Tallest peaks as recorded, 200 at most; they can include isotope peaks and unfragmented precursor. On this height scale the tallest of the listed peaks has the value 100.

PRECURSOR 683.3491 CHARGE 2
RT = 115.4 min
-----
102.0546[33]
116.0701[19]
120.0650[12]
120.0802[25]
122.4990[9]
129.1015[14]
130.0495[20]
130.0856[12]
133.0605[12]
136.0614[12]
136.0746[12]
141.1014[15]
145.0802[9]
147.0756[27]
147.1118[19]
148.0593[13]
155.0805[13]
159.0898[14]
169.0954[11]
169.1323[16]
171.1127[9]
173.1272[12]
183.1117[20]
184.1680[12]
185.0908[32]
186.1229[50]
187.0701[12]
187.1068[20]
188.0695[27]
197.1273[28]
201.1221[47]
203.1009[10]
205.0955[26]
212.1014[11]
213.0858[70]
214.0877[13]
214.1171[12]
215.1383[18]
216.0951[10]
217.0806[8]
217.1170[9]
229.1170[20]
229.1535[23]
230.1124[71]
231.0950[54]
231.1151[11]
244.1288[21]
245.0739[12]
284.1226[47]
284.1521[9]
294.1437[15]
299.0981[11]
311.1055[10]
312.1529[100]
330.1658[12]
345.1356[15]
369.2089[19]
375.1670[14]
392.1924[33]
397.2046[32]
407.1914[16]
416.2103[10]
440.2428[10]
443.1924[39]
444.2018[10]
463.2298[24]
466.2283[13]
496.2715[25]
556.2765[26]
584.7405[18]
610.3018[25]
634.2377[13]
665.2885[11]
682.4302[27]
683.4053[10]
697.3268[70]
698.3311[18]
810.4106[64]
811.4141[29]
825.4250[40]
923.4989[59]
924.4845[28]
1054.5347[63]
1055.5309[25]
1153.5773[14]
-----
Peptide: DPVMLLSFANMK
Confidence: almost certain
Other contenders: -
Mods: none
Formula: C61H100N14O17S2
Monoisotopic mass: 1364.6832 Da
Explained intensity: 40%
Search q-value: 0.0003
Protein: DUF4250 domain-containing protein (GXM18_19315, A0ABX6JGS0)
Position in protein: 5-16
Stretches of unproven order: D1-P2, N10-M11
Labelled peaks:
312.1529	b3
697.3268	y6
213.0858	b2
810.4106	y7
1054.5347	y9
923.4989	y8
443.1924	b4
392.1924	y3
185.0908	a2
811.4141	y7 iso1
556.2765	b5
610.3018	y5
1055.5309	y9 iso1
120.0802	imm F
463.2298	y4
147.1118	y1
698.3311	y6 iso1
294.1437	b3-H2O
375.1670	y3-NH3
129.1015	y1-H2O
214.0877	b2 iso1
130.0856	y1-NH3

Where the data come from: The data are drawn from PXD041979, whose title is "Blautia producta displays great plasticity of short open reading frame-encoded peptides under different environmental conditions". This one is from Blautia producta ATCC 27340 = DSM 2950. The sample: strain: DSM 2950; genome: CP039126; material: cells; time: exponential phase; medium: YCFA; extract: low-molecular-weight fraction, basic depletion (ACN/TEAB). Digestion protease: trypsin. Dissociation method: HCD.